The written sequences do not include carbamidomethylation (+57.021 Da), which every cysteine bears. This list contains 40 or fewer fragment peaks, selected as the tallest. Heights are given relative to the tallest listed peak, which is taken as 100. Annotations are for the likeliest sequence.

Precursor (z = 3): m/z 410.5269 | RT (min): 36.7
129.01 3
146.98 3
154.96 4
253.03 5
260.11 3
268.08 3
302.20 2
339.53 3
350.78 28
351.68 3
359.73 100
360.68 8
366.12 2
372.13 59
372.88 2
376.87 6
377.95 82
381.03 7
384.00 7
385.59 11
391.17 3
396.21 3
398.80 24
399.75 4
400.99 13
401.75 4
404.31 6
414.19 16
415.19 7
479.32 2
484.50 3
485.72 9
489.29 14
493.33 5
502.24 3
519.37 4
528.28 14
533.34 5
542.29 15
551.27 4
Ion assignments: 146.98 y1 +K, 260.11 y2 +I, 414.19 y4 +PG, 372.13 y9(3+), 253.03 b2 +DH, 485.72 b8(2+), 542.29 b9(2+) +I, 391.17 b3-18, 359.73 b6-98(2+), 493.33 b9-98(2+), 489.29 y8(2+) or b4-17, 377.95 precursor-98(3+)
Match: DHRPET[Phospho]PGIK
Reliability: probable, 90%
Elemental formula: C49H81N16O19P
Calculated monoisotopic mass: 1228.5602 Da
Matched intensity: 63%
Bonds covered: 5 of 9
From protein: PH and SEC7 domain-containing protein 3 (Psd3, Q2PFD7)
Position in protein: 1024-1033

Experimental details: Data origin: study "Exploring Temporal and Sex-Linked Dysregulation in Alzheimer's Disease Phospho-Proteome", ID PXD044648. The sample comes from Mus musculus. Hippocampus lysed in 2% SDS with protease/phosphatase inhibitors, FASP digestion with LysC/trypsin, C18 desalting, TiO2 phosphopeptide enrichment; 300 ng injected, randomized; NanoAcquity UPLC with Orbitrap Elite LC-MS/MS. Sample details: material: hippocampus; time: 9 months of age; extract: TiO2-enriched phosphopeptides. Proteins were subjected to digestion with trypsin. Spectra were acquired by CID fragmentation; the instrument was LTQ Orbitrap Elite. Fragment masses are of low resolution, good to about 0.5 m/z.